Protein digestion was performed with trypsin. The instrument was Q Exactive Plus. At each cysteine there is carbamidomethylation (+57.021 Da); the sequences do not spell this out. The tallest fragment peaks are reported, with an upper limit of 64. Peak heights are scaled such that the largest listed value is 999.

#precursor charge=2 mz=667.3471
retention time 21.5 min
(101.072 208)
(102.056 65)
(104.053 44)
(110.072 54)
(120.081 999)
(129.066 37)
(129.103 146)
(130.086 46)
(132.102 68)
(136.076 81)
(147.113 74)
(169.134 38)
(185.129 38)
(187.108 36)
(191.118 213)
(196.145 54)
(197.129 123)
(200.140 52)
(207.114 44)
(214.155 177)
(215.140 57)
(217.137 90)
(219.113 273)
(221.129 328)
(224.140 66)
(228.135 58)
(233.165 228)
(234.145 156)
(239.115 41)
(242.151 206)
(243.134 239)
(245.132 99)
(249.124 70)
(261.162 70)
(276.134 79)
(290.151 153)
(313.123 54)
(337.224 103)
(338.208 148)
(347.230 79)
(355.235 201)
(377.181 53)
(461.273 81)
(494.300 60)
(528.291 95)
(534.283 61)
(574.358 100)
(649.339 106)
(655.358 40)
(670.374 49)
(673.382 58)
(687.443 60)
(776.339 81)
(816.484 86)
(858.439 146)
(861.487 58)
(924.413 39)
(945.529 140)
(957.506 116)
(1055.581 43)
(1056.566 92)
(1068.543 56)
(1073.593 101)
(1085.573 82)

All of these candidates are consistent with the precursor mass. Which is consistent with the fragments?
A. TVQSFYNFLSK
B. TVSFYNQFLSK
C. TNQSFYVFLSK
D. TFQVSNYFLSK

The answer is D. Matched b and y ions stand at 4 for A, 4 for B, 4 for C and 9 for D.

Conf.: almost certain
What each peak is: 101.072 (immonium Q); 120.081 (immonium F); 129.103 (y1-H2O); 130.086 (y1-NH3); 136.076 (immonium Y); 147.113 (y1); 221.129 (a2); 234.145 (y2); 249.124 (b2); 347.230 (y3); 377.181 (b3); 494.300 (y4); 534.283 (y9-H2O²⁺); 858.439 (y7); 957.506 (y8); 1068.543 (y9-NH3); 1085.573 (y9)